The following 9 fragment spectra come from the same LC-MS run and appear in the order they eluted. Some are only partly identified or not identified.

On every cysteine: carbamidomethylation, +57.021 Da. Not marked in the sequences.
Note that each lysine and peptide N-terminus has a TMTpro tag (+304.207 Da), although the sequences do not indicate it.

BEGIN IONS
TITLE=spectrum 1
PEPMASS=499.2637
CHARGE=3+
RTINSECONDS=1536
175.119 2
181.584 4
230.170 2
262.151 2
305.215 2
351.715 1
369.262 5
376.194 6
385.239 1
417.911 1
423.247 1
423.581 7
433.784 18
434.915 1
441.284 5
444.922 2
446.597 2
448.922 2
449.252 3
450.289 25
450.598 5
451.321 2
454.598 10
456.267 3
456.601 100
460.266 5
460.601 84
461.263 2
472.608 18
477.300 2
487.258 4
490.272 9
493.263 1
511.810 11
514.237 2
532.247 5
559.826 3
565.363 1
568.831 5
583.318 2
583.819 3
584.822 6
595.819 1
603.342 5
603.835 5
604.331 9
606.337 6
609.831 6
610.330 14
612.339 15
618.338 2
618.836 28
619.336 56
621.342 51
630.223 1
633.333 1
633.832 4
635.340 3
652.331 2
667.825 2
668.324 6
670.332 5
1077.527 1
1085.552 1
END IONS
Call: KESS(+79.97)NSR, good
Annotated peaks:
y1: 175.119
y2: 262.151
tag ion: 305.215
b1(2+): 369.262
y3: 376.194
b2(2+): 433.784
b3(2+): 477.300
precursor-H2O(3+): 493.263
b4-H3PO4(2+): 511.810
y5-H3PO4: 532.247
b5-H3PO4(2+): 568.831
y5: 630.223
b6-H2O(2+): 652.331

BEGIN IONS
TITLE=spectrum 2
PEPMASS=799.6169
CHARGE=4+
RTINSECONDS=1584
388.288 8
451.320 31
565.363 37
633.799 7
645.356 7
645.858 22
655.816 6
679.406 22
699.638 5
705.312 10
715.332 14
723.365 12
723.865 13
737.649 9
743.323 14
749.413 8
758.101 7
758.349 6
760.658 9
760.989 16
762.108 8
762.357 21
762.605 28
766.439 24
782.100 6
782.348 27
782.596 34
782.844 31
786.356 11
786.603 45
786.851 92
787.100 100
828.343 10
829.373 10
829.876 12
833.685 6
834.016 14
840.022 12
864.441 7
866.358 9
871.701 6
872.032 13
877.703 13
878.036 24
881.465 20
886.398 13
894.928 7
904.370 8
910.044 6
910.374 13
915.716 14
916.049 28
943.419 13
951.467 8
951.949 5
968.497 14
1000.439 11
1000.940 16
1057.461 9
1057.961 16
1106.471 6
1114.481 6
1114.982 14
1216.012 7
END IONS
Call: RVHSNSS(+79.97)NYNNNNNNNSDSNNK, tentative / RVHSNS(+79.97)SNYNNNNNNNSDSNNK, speculative / RVHS(+79.97)NSSNYNNNNNNNSDSNNK, speculative
Annotated peaks (first sequence):
y1: 451.320
y2: 565.363
b8(2+): 633.799
y9(2+): 655.816
y3: 679.406
b15(3+): 705.312
b9(2+): 715.332
b10-H3PO4(2+): 723.365
b10-H3PO4(2+) 13C: 723.865
b16(3+): 743.323
y4-NH3: 749.413
y4: 766.439
b11(2+): 829.373
b11(2+) 13C: 829.876
y5-NH3: 864.441
b20(3+): 877.703
b20(3+) 13C: 878.036
y5: 881.465
b12(2+): 886.398
b21(3+): 915.716
b21(3+) 13C: 916.049
b13(2+): 943.419
y6-NH3: 951.467
y6: 968.497
b14(2+): 1000.439
b14(2+) 13C: 1000.940
b15(2+): 1057.461
b15(2+) 13C: 1057.961
b16(2+): 1114.481
b16(2+) 13C: 1114.982

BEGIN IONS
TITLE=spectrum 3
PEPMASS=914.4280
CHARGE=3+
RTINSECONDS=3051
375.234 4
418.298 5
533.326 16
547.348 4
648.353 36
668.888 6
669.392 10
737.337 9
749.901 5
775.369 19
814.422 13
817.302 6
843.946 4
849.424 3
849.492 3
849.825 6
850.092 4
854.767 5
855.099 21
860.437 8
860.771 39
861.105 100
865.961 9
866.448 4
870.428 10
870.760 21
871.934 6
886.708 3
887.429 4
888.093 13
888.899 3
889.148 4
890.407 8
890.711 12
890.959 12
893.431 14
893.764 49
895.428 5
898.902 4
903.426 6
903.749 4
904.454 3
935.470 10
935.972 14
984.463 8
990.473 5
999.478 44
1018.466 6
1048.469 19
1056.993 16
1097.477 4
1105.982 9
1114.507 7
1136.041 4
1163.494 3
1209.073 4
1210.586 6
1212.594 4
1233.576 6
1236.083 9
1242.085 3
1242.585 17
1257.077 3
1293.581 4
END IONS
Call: LKNENESM(+15.99)NS(+79.97)DGNNDVTR, fair / LKNENES(+79.97)M(+15.99)NSDGNNDVTR, speculative
Annotated peaks (first sequence):
y3: 375.234
b1: 418.298
b4(2+): 547.348
b6(2+): 668.888
y7: 775.369
y8: 890.407

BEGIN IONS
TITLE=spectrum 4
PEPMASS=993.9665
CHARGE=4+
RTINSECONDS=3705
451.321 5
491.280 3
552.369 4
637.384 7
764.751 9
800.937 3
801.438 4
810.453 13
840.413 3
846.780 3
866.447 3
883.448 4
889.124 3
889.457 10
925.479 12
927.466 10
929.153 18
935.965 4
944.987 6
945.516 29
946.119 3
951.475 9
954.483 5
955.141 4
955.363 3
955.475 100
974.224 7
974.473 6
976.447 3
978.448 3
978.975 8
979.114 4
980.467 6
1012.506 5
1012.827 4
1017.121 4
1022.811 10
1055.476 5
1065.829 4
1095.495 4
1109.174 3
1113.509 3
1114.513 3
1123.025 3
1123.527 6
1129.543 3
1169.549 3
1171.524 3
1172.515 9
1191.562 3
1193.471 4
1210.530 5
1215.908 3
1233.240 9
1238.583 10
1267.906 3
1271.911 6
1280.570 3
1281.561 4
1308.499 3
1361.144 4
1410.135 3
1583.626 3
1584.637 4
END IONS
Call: GEYGEGT(+79.97)DDEEDKEKEEDDEETK, firm
Annotated peaks:
y1: 451.321
b2: 491.280
y2: 552.369
y11(3+): 764.751
y4: 810.453
b5: 840.413
y14(3+): 889.124
y14(3+) 13C: 889.457
y5: 925.479
y15(3+): 927.466
b17(3+): 978.448
b7-H3PO4: 980.467
b8-H3PO4: 1095.495
y7: 1169.549
b8: 1193.471
b9-H3PO4: 1210.530
y8-NH3: 1281.561
b9: 1308.499
b12-H3PO4: 1583.626
b12-H3PO4 13C: 1584.637

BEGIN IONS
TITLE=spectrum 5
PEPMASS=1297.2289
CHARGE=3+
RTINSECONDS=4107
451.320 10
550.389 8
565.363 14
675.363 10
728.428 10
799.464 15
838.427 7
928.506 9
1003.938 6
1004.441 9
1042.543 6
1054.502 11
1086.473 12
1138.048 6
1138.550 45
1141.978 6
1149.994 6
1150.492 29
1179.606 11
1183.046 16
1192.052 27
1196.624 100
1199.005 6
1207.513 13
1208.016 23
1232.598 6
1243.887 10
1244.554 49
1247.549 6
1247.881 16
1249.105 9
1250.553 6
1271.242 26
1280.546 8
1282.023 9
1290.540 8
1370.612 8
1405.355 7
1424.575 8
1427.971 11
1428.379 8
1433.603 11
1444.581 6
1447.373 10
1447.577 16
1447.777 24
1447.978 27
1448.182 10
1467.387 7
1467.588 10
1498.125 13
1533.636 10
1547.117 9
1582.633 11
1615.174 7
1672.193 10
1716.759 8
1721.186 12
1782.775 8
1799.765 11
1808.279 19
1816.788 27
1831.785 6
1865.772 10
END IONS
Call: GPSEYSEYNRNNMCYENNS(+79.97)PGNEAYNK, good
Annotated peaks:
y1: 451.320
y2: 565.363
b4: 675.363
y3: 728.428
y4: 799.464
b5: 838.427
y5: 928.506
b14(2+): 1003.938
b14(2+) 13C: 1004.441
y6: 1042.543
b7: 1054.502
b16(2+): 1149.994
y8-NH3: 1179.606
y8: 1196.624
b21(2+): 1424.575

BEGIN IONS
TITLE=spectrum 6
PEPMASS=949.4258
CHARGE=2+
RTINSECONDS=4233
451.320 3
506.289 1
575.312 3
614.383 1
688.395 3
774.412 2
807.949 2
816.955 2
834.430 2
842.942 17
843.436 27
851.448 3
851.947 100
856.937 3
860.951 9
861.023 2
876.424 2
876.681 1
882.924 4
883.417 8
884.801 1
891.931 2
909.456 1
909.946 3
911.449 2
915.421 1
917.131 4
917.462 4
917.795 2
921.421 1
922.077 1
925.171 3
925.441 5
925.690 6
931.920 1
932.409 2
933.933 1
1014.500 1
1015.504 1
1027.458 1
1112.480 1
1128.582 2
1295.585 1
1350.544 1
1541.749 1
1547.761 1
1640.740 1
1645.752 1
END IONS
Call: SNS(+79.97)LNGS(+79.97)CYK, good / S(+79.97)NSLNGS(+79.97)CYK, speculative
Annotated peaks (first sequence):
y1: 451.320
b2: 506.289
b3-H3PO4: 575.312
y2: 614.383
b4-H3PO4: 688.395
y3: 774.412
y4-H3PO4: 843.436
y6-H3PO4: 1014.500
y6-H3PO4 13C: 1015.504
y6: 1112.480

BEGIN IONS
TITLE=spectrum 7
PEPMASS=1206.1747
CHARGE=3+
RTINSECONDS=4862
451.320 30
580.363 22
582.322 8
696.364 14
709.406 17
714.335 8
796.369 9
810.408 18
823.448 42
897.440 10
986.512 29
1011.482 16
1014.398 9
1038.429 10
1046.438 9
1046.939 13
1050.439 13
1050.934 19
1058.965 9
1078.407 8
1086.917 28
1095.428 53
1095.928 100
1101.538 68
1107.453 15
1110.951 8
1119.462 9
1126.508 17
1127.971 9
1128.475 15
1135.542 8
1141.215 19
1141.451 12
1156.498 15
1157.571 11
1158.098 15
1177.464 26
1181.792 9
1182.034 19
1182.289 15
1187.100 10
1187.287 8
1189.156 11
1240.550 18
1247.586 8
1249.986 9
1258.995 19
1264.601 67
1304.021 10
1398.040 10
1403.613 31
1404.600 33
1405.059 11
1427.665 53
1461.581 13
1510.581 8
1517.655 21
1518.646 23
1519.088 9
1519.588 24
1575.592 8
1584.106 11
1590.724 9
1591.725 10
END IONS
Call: NYNNSNDNYNS(+79.97)NNNYYYDYNEEK, good
Annotated peaks:
y1: 451.320
y2: 580.363
b2: 582.322
b3: 696.364
y3: 709.406
y8(2+): 714.335
b4: 810.408
y4: 823.448
b5: 897.440
y5: 986.512
b6: 1011.482
y13(2+): 1050.439
y13(2+) 13C: 1050.934
y6: 1101.538
y14(2+): 1107.453
b7: 1126.508
b8: 1240.550
y7-NH3: 1247.586
y7: 1264.601
b9: 1403.613
y8: 1427.665
b10: 1517.655
b10 13C: 1518.646
y9: 1590.724
y9 13C: 1591.725

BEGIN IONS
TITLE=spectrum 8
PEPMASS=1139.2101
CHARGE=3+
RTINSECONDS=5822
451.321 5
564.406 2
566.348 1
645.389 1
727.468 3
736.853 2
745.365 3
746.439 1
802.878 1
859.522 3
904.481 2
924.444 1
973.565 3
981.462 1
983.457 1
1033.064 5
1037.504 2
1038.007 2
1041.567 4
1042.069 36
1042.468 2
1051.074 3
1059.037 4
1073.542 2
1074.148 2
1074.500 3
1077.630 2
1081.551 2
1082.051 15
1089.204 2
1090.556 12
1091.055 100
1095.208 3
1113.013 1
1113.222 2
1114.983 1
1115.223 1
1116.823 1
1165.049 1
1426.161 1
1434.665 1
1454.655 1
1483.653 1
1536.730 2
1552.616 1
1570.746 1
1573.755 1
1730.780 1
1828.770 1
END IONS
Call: DVNLINS(+79.97)SDINLEDNNEDISNHDK, tentative / DVNLINSS(+79.97)DINLEDNNEDISNHDK, tentative
Annotated peaks (first sequence):
y1: 451.321
y2: 566.348
y10-NH3(2+): 736.853
y10(2+): 745.365
b4: 746.439
y11(2+): 802.878
b5: 859.522
y5: 904.481
b6: 973.565
y15(2+): 1037.504
y15(2+) 13C: 1038.007

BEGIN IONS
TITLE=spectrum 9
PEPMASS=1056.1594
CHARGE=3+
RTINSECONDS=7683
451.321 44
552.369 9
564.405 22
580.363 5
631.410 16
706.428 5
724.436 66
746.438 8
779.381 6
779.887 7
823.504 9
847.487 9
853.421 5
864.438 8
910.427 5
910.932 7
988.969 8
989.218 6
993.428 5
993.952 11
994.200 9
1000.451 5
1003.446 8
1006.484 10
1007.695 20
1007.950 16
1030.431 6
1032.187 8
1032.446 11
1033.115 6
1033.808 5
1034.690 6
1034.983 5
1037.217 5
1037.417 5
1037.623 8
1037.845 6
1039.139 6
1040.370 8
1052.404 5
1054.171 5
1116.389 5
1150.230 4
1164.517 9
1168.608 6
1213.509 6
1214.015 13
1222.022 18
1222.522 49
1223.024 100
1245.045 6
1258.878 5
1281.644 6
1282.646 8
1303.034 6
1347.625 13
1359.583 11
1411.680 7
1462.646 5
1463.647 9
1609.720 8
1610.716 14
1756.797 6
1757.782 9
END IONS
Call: NVIDTS(+79.97)SM(+15.99)VDFFENDDNVCLK, tentative / NVIDTSS(+79.97)M(+15.99)VDFFENDDNVCLK, tentative
Annotated peaks (first sequence):
y1: 451.321
y2: 564.405
b3: 631.410
y3-H2O: 706.428
y3: 724.436
b4: 746.438
y10(2+): 779.381
y10(2+) 13C: 779.887
y4: 823.504
b5: 847.487
y12(2+): 910.427
y12(2+) 13C: 910.932
y8: 1281.644
y8 13C: 1282.646
b9: 1347.625
b10: 1462.646
b11: 1609.720
b11 13C: 1610.716
b12: 1756.797

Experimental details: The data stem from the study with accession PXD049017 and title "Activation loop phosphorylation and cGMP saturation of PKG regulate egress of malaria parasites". Source organism: Plasmodium falciparum 3D7. The sample: strain: 3D7; material: schizonts; treatment: compound 2 for 2 h then washout for 15 min; extract: phosphopeptides (SMOAC TiO2 and Fe-NTA), high pH reversed-phase fraction; tmt mix: PKG-GFP control, pkg T695A and pkg T695E lines (rapamycin treated), 3 biological x 2 technical replicates; fraction: 4. Proteins were subjected to digestion with trypsin. The peptide ions were fragmented by CID; the mass spectrometer was Orbitrap Eclipse.